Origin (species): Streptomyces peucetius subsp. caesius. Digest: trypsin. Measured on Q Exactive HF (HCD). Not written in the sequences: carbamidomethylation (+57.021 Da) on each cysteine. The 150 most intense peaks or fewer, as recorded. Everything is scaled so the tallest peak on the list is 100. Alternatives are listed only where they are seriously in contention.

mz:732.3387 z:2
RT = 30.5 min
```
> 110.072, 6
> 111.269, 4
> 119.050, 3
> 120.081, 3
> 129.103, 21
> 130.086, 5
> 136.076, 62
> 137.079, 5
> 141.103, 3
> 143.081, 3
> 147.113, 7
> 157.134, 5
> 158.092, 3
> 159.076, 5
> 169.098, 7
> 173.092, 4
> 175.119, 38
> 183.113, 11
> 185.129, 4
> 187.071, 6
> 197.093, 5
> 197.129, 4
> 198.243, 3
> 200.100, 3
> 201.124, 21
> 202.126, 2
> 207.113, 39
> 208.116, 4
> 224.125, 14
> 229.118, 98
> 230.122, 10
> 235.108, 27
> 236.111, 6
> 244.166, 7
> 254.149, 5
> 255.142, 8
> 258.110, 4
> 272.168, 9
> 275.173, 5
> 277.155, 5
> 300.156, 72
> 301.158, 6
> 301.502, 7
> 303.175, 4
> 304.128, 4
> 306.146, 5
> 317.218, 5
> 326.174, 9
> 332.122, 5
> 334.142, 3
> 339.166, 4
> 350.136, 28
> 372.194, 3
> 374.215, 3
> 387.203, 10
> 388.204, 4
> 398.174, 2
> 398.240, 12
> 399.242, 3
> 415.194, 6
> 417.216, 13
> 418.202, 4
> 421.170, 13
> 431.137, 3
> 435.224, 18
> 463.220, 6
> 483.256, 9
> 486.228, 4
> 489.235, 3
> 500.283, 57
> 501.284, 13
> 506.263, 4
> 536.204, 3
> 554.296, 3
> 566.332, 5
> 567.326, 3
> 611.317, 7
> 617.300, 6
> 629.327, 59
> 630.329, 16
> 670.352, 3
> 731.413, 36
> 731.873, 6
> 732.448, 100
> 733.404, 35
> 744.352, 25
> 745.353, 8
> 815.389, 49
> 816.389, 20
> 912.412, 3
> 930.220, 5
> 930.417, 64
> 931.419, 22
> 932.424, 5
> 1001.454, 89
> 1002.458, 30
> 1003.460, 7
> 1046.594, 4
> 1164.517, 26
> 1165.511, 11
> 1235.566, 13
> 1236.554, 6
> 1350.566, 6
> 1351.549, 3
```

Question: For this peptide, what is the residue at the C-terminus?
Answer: The residue is arginine (R).

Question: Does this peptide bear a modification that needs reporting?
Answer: No, none.

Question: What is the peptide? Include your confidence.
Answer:
- LDAYADADEPVER - secure

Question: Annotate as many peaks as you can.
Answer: 136.076: Imm-Y | 137.079: Imm-Y iso1 | 158.092: y1-NH3 | 159.076: internal-DA-CO | 175.119: y1 | 187.071: internal-DA | 197.129: internal-PV | 201.124: a2 | 202.126: a2 iso1 | 207.113: internal-AY-CO | 208.116: internal-AY-CO iso1 | 229.118: b2 | 230.122: b2 iso1 | 235.108: internal-AY | 236.111: internal-AY iso1 | 258.110: internal-ADA | 300.156: b3 | 301.158: b3 iso1 | 306.146: internal-AYA | 350.136: internal-DAY | 421.170: internal-DAYA | 435.224: a4 | 463.220: b4 | 483.256: y4-NH3 | 500.283: y4 | 501.284: y4 iso1 | 611.317: y5-H2O | 629.327: y5 | 630.329: y5 iso1 | 744.352: y6 | 745.353: y6 iso1 | 815.389: y7 | 816.389: y7 iso1 | 912.412: y8-H2O | 930.417: y8 | 931.419: y8 iso1 | 932.424: y8 iso2 | 1001.454: y9 | 1002.458: y9 iso1 | 1003.460: y9 iso2 | 1164.517: y10 | 1165.511: y10 iso1